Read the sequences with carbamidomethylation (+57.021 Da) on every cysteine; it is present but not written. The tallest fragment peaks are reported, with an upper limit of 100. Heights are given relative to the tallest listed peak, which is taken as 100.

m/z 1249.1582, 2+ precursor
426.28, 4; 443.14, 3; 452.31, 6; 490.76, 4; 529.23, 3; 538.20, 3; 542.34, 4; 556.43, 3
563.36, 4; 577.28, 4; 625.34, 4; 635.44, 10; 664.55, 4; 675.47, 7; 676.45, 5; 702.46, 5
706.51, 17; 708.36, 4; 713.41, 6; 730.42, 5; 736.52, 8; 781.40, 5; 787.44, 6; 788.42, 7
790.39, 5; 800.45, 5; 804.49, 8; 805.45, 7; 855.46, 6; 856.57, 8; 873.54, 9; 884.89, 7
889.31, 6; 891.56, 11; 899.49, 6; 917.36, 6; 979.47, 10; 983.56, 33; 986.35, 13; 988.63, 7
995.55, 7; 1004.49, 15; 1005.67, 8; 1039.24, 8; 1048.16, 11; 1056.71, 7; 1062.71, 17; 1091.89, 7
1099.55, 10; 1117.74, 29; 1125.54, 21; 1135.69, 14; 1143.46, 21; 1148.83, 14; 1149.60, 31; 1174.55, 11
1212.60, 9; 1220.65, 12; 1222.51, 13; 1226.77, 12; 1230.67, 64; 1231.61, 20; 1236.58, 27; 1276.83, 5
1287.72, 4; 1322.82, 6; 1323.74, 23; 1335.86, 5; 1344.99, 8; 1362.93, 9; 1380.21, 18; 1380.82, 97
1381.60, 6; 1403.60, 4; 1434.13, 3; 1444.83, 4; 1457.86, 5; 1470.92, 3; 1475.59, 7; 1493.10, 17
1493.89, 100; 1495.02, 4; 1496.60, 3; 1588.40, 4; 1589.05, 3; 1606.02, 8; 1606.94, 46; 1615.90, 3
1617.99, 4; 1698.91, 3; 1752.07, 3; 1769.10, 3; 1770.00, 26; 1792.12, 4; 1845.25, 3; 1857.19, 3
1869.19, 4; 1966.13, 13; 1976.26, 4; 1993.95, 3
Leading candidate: SLSDEPVYILGSSSGSIVAMHVLK[Label:13C(6)15N(2)]
Probability: 99%
Close rivals: -
Chemical formula: C104[13C]6H181N25[15N]2O36S
Monoisotopic mass: 2496.3025 Da
Explained intensity: 51%
Cleavages seen: 15 of 23
Protein match: Uncharacterized hydrolase SAV2581 (SAV2581, Q99R57)
Order taken from the database: S1-D4, S16-V18, H21-K24
Peak identities:
1493.89  y15
1380.82  y14
1606.94  y16
983.56  y19^2
1149.60  y11
1117.74  b10
1236.58  y12
1770.00  y17
1323.74  y13
1062.71  y10
706.51  y6
1004.49  b9
1966.13  y19
891.56  b8
1174.55  b11
1048.16  y20^2
1099.55  b10-18
635.44  y5
873.54  b8-18
1005.67  y9
788.42  y7-17
988.63  y9-17
787.44  y7-18
1495.02  y15 isotope
1869.19  y18
1752.07  y17-18
1993.95  b20

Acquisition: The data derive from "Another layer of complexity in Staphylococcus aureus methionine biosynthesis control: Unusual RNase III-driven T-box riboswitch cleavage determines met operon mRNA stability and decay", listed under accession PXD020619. The sample comes from Staphylococcus aureus subsp. aureus str. Newman. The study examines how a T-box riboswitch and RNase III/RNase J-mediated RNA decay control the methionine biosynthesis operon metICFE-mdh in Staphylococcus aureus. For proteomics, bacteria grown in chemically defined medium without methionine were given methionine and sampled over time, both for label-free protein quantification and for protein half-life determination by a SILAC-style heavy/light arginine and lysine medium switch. Conditions of this sample: strain: Newman; material: cells; medium: chemically defined medium without methionine; treatment: methionine addition after methionine deprivation; dose: 10 mM methionine. The proteins had been digested by trypsin. Expect fragment mass errors of up to 0.5 m/z.